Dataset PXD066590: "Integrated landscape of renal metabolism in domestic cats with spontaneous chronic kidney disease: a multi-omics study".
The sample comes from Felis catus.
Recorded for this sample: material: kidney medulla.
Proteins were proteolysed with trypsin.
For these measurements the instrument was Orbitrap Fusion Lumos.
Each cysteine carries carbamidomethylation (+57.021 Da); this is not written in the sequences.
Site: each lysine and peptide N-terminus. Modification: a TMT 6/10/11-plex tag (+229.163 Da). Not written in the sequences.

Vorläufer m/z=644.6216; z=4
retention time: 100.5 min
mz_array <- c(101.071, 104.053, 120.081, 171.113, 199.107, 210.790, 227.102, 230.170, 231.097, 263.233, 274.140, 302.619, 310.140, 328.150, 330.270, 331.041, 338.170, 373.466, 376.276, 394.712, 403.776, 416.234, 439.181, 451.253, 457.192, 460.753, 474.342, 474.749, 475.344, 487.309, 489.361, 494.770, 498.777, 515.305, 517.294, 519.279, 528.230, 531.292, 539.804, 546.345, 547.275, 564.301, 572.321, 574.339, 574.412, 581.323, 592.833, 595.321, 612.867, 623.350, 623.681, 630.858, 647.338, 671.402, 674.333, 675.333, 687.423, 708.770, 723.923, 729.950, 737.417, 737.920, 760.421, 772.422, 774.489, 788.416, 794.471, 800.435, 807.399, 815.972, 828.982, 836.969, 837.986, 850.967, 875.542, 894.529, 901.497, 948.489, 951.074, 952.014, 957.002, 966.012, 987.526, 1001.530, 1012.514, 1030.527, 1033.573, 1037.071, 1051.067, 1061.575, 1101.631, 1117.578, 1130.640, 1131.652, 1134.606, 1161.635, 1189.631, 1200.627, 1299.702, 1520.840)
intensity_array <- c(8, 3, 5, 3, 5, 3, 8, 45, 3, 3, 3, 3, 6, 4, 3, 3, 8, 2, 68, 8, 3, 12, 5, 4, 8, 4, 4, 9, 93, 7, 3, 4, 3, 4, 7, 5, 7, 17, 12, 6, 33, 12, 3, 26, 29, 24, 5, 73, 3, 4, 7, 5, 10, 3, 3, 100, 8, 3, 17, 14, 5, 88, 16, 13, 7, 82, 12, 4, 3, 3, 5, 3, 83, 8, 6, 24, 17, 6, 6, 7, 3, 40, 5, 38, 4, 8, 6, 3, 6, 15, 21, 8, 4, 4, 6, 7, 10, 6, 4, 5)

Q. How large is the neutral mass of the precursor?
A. With 1.00728 as the proton mass, (m/z − 1.00728) × 4 = 2574.457 Da.

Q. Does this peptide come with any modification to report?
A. No, nothing to report.

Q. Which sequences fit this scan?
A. EGMQLISEKPETEAVVK
Posterior probability: 99%
Alternatives: n/a

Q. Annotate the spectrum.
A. 675.333 is b4; 475.344 is y2; 737.920 is b9++; 837.986 is y11++; 788.416 is b5; 376.276 is y1; 230.170 is whole tag; 966.012 is b13++; 1001.530 is b14++; 547.275 is b3; 574.412 is y3; 574.339 is internal-SEK; 894.529 is y12++; 1101.631 is y8; 901.497 is b6; 760.421 is a5; 729.950 is y9++; 794.471 is y10++; 416.234 is b2; 647.338 is a4; 457.192 is internal-PETE; 687.423 is internal-ISEK; 850.967 is b11++; 1117.578 is b8; 101.071 is imm(Q); 227.102 is internal-PE; 487.309 is internal-EK; 528.230 is internal-PETEA; 774.489 is y5; 875.542 is y6; 1051.067 is b15++; 310.140 is internal-PET-H2O; 951.074 is y13++; 828.982 is y11-H2O++; 199.107 is internal-PE-CO; 519.279 is a3; 328.150 is internal-PET; 171.113 is internal-AV; 104.053 is imm(M); 957.002 is b13-H2O++; 231.097 is internal-ET